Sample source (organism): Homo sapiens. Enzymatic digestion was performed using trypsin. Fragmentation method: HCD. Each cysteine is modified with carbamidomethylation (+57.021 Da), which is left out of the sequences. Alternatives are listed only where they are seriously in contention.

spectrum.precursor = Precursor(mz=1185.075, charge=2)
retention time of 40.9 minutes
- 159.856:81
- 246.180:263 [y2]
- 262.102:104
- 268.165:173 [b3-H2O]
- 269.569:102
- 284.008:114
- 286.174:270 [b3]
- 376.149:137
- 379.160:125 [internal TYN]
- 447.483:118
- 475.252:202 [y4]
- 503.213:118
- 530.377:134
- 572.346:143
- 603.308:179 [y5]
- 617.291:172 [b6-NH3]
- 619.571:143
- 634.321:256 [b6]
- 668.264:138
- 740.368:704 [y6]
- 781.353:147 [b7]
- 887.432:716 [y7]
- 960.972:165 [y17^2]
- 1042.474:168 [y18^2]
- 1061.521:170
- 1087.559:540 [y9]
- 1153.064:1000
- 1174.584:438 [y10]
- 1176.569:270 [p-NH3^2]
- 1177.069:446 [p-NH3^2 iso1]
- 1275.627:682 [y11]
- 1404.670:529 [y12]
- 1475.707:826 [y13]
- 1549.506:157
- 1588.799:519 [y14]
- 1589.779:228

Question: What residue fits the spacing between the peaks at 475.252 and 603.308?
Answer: The match is glutamine (Q): gap 128.056, residue mass 128.059.

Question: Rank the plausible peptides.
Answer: AITYNAM[Oxidation]LAETSTVFHQNDVK (99%)

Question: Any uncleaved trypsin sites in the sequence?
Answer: No missed cleavages.

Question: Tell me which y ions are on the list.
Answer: y2, y4, y5, y6, y7, y9, y10, y11, y12, y13, y14, y17 and y18.

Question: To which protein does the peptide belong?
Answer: Transmembrane protein 70, mitochondrial (TMEM70, Q9BUB7), residues 181 to 201.

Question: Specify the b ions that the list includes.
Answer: b3, b6 and b7.